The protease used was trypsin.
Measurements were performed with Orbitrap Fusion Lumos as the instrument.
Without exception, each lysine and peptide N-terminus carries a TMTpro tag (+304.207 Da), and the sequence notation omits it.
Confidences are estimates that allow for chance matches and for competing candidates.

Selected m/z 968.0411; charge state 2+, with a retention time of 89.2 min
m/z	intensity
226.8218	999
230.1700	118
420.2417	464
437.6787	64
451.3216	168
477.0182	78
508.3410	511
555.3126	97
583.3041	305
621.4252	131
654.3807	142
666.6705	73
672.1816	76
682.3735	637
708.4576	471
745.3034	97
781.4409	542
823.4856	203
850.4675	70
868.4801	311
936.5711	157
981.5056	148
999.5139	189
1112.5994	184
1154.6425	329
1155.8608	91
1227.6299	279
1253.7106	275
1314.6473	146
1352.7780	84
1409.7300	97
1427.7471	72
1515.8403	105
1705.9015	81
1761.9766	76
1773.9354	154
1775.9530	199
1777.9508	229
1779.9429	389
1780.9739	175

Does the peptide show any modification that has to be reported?
No, none.

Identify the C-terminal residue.
The residue is lysine (K).

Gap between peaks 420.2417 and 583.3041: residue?
The peaks are 163.0624 apart, matching tyrosine (Y) with residue mass 163.0633.

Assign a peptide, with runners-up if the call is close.
DYVVSMLDSLGK
Est. probability: 99%

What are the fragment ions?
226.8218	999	?
230.1700	118	?
420.2417	464	b1
437.6787	64	?
451.3216	168	y1
477.0182	78	?
508.3410	511	y2
555.3126	97	a2
583.3041	305	b2
621.4252	131	y3
654.3807	142	a3
666.6705	73	?
672.1816	76	?
682.3735	637	b3
708.4576	471	y4
745.3034	97	?
781.4409	542	b4
823.4856	203	y5
850.4675	70	b5-H2O
868.4801	311	b5
936.5711	157	y6
981.5056	148	b6-H2O
999.5139	189	b6
1112.5994	184	b7
1154.6425	329	y8
1155.8608	91	?
1227.6299	279	b8
1253.7106	275	y9
1314.6473	146	b9
1352.7780	84	y10
1409.7300	97	b10-H2O
1427.7471	72	b10
1515.8403	105	y11
1705.9015	81	?
1761.9766	76	?
1773.9354	154	?
1775.9530	199	?
1777.9508	229	?
1779.9429	389	?
1780.9739	175	?

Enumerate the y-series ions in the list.
y1, y2, y3, y4, y5, y6, y8, y9, y10 and y11.

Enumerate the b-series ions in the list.
b1, b2, b3, b4, b5, b6, b7, b8, b9 and b10.